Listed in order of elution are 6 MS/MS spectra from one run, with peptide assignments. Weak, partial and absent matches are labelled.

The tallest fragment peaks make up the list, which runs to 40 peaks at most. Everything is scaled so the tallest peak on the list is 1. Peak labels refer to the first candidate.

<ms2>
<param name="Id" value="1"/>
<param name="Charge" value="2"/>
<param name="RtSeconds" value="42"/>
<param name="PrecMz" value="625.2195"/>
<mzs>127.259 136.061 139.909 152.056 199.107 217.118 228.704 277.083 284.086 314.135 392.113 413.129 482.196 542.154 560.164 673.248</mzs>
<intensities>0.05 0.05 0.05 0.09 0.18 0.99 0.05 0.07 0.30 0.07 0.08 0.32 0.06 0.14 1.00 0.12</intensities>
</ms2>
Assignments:
ion	m/z
b2+	199.107
y5+	673.248
Top hit: TPS[Phospho]NPT[Phospho]GMER (prob. 35%); T[Phospho]PSNPT[Phospho]GMER (prob. 10%); T[Phospho]PS[Phospho]NPTGMER (prob. 10%); something else (prob. 45%)

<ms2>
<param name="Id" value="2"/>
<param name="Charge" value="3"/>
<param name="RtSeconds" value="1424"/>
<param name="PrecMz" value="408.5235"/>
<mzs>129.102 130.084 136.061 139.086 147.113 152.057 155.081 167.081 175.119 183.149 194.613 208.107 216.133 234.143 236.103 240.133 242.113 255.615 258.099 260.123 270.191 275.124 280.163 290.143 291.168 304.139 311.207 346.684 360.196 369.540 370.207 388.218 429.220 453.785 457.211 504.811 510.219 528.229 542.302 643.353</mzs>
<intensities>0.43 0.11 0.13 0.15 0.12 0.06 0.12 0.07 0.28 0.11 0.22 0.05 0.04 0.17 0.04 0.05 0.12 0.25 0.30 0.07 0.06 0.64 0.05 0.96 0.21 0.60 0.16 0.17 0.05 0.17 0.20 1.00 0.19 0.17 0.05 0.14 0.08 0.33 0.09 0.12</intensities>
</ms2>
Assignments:
ion	m/z
y1-H2O+	129.102
y1-NH3+	130.084
y1+	147.113
y4++	194.613
y2-H2O+	216.133
y2+	234.143
PGS internal	242.113
b2+	275.124
y3+	291.168
y4-H2O+	370.207
y4+	388.218
b5-H3PO4+	528.229
Top hit: HHPSS[Phospho]PLPGSK (prob. 80%); HHPS[Phospho]SPLPGSK (prob. 20%)
Source protein: KAT8 regulatory NSL complex subunit 3 (KANSL3, Q9P2N6); Species: Homo sapiens

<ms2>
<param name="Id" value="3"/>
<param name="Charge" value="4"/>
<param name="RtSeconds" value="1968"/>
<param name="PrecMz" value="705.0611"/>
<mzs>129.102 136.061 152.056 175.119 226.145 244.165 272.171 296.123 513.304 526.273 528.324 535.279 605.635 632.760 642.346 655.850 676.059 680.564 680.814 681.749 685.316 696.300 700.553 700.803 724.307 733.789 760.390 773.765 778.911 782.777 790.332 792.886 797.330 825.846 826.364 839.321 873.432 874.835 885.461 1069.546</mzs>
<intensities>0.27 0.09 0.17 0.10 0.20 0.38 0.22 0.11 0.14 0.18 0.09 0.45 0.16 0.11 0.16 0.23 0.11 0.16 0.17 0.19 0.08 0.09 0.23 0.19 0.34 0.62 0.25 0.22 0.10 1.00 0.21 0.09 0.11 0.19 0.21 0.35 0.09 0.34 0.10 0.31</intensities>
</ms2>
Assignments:
ion	m/z
y1-H2O+	129.102
y2+	244.165
y5+	513.304
y10-H2O++	526.273
y10++	535.279
b12-H3PO4++	632.760
y6+	642.346
p-H3PO4++++	680.564
p-H3PO4++++ 13C	680.814
b12++	681.749
p-H2O++++	700.553
p-NH3++++	700.803
b14-H3PO4++	733.789
b14-H2O++	773.765
b14++	782.777
b15-H3PO4++	790.332
y15++	792.886
b16-H3PO4++	825.846
b15++	839.321
b16++	874.835
y8+	885.461
y10+	1069.546
Top hit: [Gln->pyro-Glu]-QRGSETGS[Phospho]ETHESDLAPSDKEAPTPK (prob. 30%); [Gln->pyro-Glu]-QRGS[Phospho]ETGSETHESDLAPSDKEAPTPK (prob. 25%); [Gln->pyro-Glu]-QRGSETGSET[Phospho]HESDLAPSDKEAPTPK (prob. 20%); [Gln->pyro-Glu]-QRGSET[Phospho]GSETHESDLAPSDKEAPTPK (prob. 15%)
Source protein: Protein PRRC2A (PRRC2A, P48634); Species: Homo sapiens

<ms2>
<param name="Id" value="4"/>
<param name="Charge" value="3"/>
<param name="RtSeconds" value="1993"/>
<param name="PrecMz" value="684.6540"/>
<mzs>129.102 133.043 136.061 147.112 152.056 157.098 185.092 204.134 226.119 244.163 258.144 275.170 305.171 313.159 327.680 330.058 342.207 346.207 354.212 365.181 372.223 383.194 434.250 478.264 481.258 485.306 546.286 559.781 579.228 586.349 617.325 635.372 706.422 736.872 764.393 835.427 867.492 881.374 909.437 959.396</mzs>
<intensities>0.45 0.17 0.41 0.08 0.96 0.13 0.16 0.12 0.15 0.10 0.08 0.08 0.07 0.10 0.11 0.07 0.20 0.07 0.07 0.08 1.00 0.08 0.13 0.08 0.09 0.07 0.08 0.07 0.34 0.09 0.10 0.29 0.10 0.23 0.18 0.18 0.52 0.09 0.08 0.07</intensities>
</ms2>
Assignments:
ion	m/z
y1-H2O+	129.102
immonium C(cam)	133.043
y1+	147.112
y2+	204.134
PAG internal	226.119
y3-NH3+	258.144
y3+	275.170
y7++	342.207
y4-H2O+	354.212
y4+	372.223
PSPT internal	383.194
y9++	434.250
y5+	485.306
y6+	586.349
y9+	867.492
b8+	881.374
Top hit: KVSSSS[Phospho]PQSGC[Carbamidomethyl]PSPTIPAGK (prob. 50%); KVSSS[Phospho]SPQSGC[Carbamidomethyl]PSPTIPAGK (prob. 15%); KVS[Phospho]SSSPQSGC[Carbamidomethyl]PSPTIPAGK (prob. 10%); KVSS[Phospho]SSPQSGC[Carbamidomethyl]PSPTIPAGK (prob. 10%)
Source protein: Putative Polycomb group protein ASXL2 (ASXL2, Q76L83); Species: Homo sapiens

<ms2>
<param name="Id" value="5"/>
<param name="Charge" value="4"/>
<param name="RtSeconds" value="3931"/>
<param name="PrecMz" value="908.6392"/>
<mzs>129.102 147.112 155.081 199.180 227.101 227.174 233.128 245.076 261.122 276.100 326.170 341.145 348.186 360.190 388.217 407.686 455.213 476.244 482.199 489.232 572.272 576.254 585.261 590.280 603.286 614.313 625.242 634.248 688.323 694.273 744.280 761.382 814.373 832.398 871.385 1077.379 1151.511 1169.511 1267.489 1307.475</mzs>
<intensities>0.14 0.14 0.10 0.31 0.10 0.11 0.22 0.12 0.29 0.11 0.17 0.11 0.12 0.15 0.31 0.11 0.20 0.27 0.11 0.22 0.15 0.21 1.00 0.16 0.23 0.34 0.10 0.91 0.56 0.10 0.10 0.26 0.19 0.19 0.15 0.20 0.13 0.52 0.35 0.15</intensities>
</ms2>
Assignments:
ion	m/z
y1-H2O+	129.102
y1+	147.112
PG internal	155.081
a2+	199.180
EP internal	227.101
b2+	227.174
PY-CO internal	233.128
DE internal	245.076
PY internal	261.122
PLD internal	326.170
EPGG internal	341.145
y4+	348.186
PYV internal	360.190
y10-H3PO4++	407.686
PLDE internal	455.213
y6+	476.244
PYVE internal	489.232
y15-H3PO4++	585.261
PYVET internal	590.280
y15-H2O++	625.242
y15++	634.248
y8+	688.323
PLDEEC[Carbamidomethyl] internal	744.280
y11-H3PO4+	871.385
y15-H3PO4+	1169.511
y15+	1267.489
Top hit: LIPLDEEC[Carbamidomethyl]SMDETPYVETLEPGGSGGS[Phospho]PDGAGGSK (prob. 60%); something else (prob. 40%)

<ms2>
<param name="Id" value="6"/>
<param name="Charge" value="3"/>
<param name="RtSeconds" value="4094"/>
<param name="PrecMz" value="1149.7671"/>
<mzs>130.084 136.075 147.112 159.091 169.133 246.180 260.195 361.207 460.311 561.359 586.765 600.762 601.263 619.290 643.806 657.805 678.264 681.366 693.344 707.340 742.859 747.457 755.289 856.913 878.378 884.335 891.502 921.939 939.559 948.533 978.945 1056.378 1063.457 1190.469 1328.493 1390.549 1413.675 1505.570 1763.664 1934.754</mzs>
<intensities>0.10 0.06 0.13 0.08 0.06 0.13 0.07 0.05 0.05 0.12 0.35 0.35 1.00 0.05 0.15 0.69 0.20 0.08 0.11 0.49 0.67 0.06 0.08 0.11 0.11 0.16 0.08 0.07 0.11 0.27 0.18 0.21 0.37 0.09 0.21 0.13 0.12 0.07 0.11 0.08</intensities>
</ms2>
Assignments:
ion	m/z
y1-NH3+	130.084
immonium Y	136.075
y1+	147.112
immonium W	159.091
y2+	260.195
y4+	460.311
y5+	561.359
y7+	747.457
b6+	755.289
b7+	884.335
y9+	891.502
y10+	948.533
b9+	1056.378
b12+	1328.493
Top hit: [Gln->pyro-Glu]-QDRENEEGDTGNWYS[Phospho]S[Phospho]DEDEGGSSVTSILK (prob. 35%); [Gln->pyro-Glu]-QDRENEEGDTGNWY[Phospho]SS[Phospho]DEDEGGSSVTSILK (prob. 25%); [Gln->pyro-Glu]-QDRENEEGDTGNWY[Phospho]S[Phospho]SDEDEGGSSVTSILK (prob. 25%); something else (prob. 15%)
Source protein: Zinc finger CCCH domain-containing protein 4 (ZC3H4, Q9UPT8); Species: Homo sapiens

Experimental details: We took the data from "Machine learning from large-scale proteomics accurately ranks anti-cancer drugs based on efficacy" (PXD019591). Material from Homo sapiens was analysed. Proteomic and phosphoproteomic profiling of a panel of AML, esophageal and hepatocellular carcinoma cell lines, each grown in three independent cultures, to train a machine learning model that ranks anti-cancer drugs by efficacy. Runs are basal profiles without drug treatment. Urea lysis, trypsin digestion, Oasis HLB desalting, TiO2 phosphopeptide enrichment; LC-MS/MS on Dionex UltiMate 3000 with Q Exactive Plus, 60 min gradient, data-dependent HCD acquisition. Sample details: material: cancer cell line. The digest was prepared with trypsin. Analysis was carried out on Q Exactive Plus.